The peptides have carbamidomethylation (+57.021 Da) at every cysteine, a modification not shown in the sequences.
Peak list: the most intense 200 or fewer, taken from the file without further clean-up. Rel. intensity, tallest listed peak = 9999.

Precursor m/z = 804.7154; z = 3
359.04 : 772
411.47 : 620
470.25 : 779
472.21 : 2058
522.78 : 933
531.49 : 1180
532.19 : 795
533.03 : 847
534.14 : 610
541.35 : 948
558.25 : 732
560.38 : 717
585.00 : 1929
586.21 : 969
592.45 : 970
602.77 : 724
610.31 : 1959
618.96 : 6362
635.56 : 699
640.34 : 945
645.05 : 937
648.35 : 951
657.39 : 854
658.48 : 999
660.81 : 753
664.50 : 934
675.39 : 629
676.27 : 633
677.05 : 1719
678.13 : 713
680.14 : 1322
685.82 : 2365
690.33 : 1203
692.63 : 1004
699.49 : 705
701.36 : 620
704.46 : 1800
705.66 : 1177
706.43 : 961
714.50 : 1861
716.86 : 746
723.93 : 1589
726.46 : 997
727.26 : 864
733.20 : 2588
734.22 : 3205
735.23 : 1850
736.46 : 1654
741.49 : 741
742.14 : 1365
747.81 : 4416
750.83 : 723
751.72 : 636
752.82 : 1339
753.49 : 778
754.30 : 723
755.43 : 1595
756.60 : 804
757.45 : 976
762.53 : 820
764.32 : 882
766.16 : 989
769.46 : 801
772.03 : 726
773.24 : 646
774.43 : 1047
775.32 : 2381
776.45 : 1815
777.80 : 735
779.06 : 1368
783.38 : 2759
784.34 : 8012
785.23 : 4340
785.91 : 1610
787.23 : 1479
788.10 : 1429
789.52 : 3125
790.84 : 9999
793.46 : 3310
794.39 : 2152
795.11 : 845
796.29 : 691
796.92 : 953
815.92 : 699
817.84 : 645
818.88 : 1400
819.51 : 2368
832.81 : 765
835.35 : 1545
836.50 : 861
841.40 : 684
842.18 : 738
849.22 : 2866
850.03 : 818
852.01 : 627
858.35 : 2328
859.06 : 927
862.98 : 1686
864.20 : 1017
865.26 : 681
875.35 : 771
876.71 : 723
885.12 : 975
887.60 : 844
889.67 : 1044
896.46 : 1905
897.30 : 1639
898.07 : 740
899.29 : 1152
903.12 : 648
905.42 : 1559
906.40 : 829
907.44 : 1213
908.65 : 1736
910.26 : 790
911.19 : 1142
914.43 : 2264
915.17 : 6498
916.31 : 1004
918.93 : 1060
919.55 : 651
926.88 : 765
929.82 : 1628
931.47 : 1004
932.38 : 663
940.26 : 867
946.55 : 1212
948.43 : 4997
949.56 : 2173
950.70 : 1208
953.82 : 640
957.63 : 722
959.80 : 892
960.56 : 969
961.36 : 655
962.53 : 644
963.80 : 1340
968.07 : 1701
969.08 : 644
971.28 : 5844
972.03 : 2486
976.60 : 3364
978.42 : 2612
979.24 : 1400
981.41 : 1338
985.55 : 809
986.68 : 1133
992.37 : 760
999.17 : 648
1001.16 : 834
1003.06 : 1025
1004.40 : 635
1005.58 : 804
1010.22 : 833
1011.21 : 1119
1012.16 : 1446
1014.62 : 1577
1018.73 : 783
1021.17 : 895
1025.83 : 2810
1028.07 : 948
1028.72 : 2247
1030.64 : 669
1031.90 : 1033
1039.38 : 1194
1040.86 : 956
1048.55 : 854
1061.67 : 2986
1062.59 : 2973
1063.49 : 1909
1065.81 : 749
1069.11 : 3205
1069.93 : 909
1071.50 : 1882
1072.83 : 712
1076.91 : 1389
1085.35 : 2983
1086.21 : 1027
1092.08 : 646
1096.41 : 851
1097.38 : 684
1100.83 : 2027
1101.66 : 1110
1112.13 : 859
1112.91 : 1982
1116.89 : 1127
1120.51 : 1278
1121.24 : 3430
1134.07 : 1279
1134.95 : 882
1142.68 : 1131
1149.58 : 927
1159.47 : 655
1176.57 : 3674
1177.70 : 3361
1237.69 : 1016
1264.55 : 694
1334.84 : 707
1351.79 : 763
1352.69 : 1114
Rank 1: (carb)-EADLILHLIDSSNEDYAGHEK
Match confidence: probable
Chemical formula: C103H158N28O39; Calculated monoisotopic mass: 2411.1241 Da; Intensity explained: 19%; Backbone bonds with an ion: 14 of 20; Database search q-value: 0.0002; From protein: GTPase HflX (hflX, P94478); Location: 279-299; Protein's organism: Bacillus subtilis; Observed mass: 2411.124 Da
Peak annotations:
b3	359.04
y4	470.25
b4	472.21
y5	541.35
y11²⁺	618.96
y6	704.46
y20³⁺	747.81
y14²⁺	789.52
y7	819.51
b7	835.35
b7 M+1	836.50
y16²⁺	914.43
y8	948.43
y8 M+1	949.56
y17²⁺	971.28
b9	1061.67
b19²⁺	1069.11
y10	1149.58
b10	1176.57
b10 M+1	1177.70

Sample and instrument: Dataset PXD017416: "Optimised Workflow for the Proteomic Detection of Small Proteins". This one is from Bacillus subtilis subsp. subtilis str. 168. Sample details: strain: 168 trp+; material: cells; extract: Lys-C digest; method: LTQ Orbitrap Elite, CID. Fragmentation was carried out by CID. MS2 resolution: low (0.5 m/z tolerance).